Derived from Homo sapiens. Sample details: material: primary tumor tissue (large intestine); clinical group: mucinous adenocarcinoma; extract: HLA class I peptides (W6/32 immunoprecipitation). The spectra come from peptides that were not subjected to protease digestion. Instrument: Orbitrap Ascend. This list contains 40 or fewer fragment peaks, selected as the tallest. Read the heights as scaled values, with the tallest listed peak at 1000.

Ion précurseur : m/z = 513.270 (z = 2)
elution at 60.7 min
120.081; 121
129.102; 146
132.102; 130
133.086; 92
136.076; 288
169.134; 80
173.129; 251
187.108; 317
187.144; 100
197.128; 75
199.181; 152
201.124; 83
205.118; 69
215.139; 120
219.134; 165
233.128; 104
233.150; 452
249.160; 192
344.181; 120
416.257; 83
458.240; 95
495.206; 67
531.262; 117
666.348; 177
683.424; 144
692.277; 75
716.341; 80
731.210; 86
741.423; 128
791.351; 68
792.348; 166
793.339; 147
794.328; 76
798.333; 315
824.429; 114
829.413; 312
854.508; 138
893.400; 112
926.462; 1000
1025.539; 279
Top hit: VPYGEFKSV (secure, 99%)
Modified residues: none
Formula: C49H72N10O14
Theoretical neutral mass: 1024.5229 Da
Intensity explained: 36%
Backbone bonds with an ion: 4 of 8
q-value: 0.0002
Taxon: Homo sapiens
Neutral mass: 1024.525 Da
Annotation:
120.081; 121 F immonium
129.102; 146 ?
132.102; 130 ?
133.086; 92 ?
136.076; 288 Y immonium
169.134; 80 a2
173.129; 251 ?
187.108; 317 y2-H2O
187.144; 100 ?
197.128; 75 b2
199.181; 152 ?
201.124; 83 ?
205.118; 69 y2
215.139; 120 ?
219.134; 165 ?
233.128; 104 ?
233.150; 452 ?
249.160; 192 ?
344.181; 120 ?
416.257; 83 ?
458.240; 95 ?
495.206; 67 ?
531.262; 117 ?
666.348; 177 y6
683.424; 144 ?
692.277; 75 ?
716.341; 80 ?
731.210; 86 ?
741.423; 128 ?
791.351; 68 ?
792.348; 166 ?
793.339; 147 ?
794.328; 76 ?
798.333; 315 ?
824.429; 114 ?
829.413; 312 y7
854.508; 138 ?
893.400; 112 ?
926.462; 1000 y8
1025.539; 279 ?
Probable co-eluting peptide: ATIQRIPEV, 2+, precursor 513.80. Ions: 344.18 (y3) | 683.42 (b6) | 741.42 (y6) | 854.51 (y7)